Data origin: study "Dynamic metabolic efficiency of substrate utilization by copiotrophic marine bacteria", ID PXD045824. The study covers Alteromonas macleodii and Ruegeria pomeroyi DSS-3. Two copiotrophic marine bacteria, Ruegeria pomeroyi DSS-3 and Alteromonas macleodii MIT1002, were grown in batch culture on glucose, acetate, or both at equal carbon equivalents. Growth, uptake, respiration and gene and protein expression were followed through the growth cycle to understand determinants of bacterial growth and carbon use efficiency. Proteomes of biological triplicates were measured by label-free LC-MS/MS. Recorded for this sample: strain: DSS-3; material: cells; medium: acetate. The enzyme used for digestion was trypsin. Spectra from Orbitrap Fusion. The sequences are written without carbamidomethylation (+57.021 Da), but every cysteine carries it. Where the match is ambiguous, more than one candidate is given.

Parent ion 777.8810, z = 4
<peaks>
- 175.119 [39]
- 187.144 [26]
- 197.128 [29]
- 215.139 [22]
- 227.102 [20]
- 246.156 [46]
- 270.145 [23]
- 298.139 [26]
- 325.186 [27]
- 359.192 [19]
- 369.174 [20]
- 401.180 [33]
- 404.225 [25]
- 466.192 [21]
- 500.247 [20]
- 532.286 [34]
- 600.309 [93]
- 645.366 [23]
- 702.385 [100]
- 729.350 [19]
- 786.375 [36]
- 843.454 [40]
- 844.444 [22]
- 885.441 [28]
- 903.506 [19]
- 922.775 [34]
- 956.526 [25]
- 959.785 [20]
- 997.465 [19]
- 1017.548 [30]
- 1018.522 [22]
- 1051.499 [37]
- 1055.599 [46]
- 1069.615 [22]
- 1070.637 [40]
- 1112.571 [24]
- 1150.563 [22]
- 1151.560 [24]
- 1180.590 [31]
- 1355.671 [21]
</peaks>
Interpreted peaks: y6 at 600.309 | y2 at 246.156 | y1 at 175.119 | y8 at 786.375 | y26 3+ at 922.775 | b2-H2O at 197.128 | y9 at 885.441 | b3-H2O at 325.186 | internal PAE at 298.139 | a2 at 187.144 | y11 at 1112.571 | b2 at 215.139 | y13 at 1355.671 | internal PAEA at 369.174
Candidate sequences:
1. ITQPTYNEHAAAFTAHGWQVVADGPAEAR	0.90
Modified residues: none
Theoretical neutral mass: 3107.4849 Da
Matched intensity: 38%
Bond coverage: 9 of 28
Protein: threonine-phosphate decarboxylase (cobC, Q3V7J2)
Residues: 116-144
Taxon: Ruegeria pomeroyi
Observed mass: 3107.495 Da
Order taken from the database: I1-T2, P4-H16, G17-W18, Q19-V20, A22-D23, G24-E27
Probable second peptide in the scan: TNNAVVIGSWAPVAR, 2+, precursor 777.92. Ions: b4 at 401.180 | b5 at 500.247 | y9 at 956.526 | y10 at 1055.599